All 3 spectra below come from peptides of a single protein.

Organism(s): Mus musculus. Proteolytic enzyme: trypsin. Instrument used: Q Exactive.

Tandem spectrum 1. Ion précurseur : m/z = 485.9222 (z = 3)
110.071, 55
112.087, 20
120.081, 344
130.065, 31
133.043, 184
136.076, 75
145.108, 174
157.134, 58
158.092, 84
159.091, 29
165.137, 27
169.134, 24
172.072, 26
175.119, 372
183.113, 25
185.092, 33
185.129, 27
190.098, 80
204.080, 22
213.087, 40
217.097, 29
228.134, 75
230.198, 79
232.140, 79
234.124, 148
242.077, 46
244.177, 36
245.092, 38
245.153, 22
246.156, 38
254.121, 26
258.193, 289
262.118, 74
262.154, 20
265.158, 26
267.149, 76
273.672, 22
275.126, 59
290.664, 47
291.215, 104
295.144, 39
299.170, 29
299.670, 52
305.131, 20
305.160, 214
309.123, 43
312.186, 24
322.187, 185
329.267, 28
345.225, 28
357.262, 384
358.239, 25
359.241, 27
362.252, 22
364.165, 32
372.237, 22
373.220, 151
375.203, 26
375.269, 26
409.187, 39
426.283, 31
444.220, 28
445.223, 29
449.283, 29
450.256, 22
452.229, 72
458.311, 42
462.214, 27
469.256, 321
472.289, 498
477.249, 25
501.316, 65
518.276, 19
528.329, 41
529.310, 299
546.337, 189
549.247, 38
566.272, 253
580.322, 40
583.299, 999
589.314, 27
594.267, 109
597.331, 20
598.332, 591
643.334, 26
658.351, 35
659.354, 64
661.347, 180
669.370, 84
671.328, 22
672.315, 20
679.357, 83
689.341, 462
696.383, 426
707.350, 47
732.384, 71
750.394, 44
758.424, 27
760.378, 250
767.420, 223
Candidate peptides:
- [iTRAQ4plex]-LVN[Deamidated]GC[Carbamidomethyl]ALNFFR, 99%
Fragment matches:
y4: 583.30
b3: 472.29
b5: 689.34
y5: 696.38
b2: 357.26
y1: 175.12
Imm-F: 120.08
y3: 469.26
b4: 529.31
b1: 258.19
y4-NH3: 566.27
b6: 760.38
y6: 767.42
y2-NH3: 305.16
y2: 322.19
Imm-C(cam): 133.04
a5: 661.35
intact tag: 145.11
int(NF-CO): 234.12
y1-NH3: 158.09
y5-NH3: 679.36
a1: 230.20
int(FF-CO): 267.15
int(LN): 228.13
int(NF): 262.12
y3-NH3: 452.23
a6: 732.38
a4: 501.32
int(AL-CO): 157.13
y6-NH3: 750.39
int(FF): 295.14
int(NFF): 409.19
int(ALN): 299.17
a2: 329.27
int(AL): 185.13
int(LNF): 375.20
b5-H2O: 671.33
Imm-R-NH3: 112.09
b5-NH3: 672.32

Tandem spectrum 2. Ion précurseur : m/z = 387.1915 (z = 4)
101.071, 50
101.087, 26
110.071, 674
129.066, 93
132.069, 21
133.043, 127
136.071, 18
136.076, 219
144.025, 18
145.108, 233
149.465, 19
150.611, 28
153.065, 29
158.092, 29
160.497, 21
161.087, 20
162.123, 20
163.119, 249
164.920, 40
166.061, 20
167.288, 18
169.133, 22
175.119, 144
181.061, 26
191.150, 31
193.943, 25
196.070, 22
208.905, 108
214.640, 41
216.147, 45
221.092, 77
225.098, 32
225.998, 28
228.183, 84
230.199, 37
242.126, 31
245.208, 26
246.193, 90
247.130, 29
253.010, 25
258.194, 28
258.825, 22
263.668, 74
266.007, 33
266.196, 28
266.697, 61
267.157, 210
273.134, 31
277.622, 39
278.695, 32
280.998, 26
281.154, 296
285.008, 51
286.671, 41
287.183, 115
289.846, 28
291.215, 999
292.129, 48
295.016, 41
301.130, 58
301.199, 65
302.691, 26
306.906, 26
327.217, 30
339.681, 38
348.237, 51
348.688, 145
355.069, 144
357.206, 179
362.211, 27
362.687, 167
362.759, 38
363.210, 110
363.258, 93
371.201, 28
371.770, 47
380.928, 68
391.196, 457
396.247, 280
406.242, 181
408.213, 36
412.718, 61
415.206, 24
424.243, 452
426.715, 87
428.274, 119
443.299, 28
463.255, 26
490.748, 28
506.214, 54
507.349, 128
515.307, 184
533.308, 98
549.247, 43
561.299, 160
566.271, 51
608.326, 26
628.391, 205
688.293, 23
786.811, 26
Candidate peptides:
- [iTRAQ4plex]-AAHHYGAQC[Carbamidomethyl]DK[iTRAQ4plex], 99%
Fragment matches:
y1: 291.22
Imm-H: 110.07
b6 2+: 391.20
b3: 424.24
b4 2+: 281.15
a3: 396.25
intact tag: 145.11
Imm-Y: 136.08
y2: 406.24
b5 2+: 362.69
b4: 561.30
Imm-C(cam): 133.04
b2: 287.18
a4: 533.31
int(GA): 129.07
b7 2+: 426.72
int(YG): 221.09
int(HY): 301.13
y3: 566.27
Imm-Q: 101.07
int(YGA): 292.13
b1: 216.15
y3-NH3: 549.25
b5 3+: 242.13
int(HY-CO): 273.13
b8 2+: 490.75

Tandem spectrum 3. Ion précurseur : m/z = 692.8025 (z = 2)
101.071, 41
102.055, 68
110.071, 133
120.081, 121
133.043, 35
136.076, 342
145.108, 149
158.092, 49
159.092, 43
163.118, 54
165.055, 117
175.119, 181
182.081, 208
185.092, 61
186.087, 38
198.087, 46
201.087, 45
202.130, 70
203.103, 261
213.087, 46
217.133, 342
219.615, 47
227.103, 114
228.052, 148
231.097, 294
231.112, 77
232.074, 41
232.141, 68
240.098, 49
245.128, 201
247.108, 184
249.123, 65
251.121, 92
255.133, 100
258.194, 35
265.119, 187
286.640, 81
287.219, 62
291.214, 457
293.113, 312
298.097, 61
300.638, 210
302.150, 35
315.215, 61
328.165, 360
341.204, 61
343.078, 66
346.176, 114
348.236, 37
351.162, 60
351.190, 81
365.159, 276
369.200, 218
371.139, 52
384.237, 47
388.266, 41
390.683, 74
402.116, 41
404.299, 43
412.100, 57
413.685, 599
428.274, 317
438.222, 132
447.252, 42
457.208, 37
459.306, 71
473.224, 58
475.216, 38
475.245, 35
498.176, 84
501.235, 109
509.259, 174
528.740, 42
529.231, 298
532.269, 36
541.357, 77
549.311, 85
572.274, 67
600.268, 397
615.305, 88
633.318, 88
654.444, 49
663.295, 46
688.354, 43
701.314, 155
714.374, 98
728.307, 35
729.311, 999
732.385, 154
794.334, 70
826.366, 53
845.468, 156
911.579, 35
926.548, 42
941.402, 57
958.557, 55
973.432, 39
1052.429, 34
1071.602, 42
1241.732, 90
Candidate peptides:
- [iTRAQ4plex]-SHC[Carbamidomethyl]AEPFTEY, 99%
Fragment matches:
b5: 729.31
b6 2+: 413.69
b4: 600.27
int(PFT-H2O): 328.17
Imm-Y: 136.08
y2-H2O: 293.11
b3: 529.23
b5 2+: 365.16
b2: 369.20
y1: 182.08
a5: 701.31
intact tag: 145.11
Imm-H: 110.07
Imm-F: 120.08
int(PFT): 346.18
a3: 501.24
int(HC[Carbamidomethyl]AE): 498.18
b2-H2O: 351.19
Imm-E: 102.06
b1: 232.14
a4: 572.27
a2: 341.20
b6: 826.37
b8-H2O 2+: 528.74
b7: 973.43
int(EPFT): 475.22
Imm-C(cam): 133.04

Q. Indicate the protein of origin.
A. NADH dehydrogenase [ubiquinone] 1 alpha subcomplex subunit 8 (Ndufa8, Q9DCJ5).

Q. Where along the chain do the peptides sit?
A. AAHHYGAQCDK (28-38), LVNGCALNFFR (62-72), SHCAEPFTEY (76-85).

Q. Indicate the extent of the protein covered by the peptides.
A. The peptides cover 32 of the 172 residues, i.e. 19%.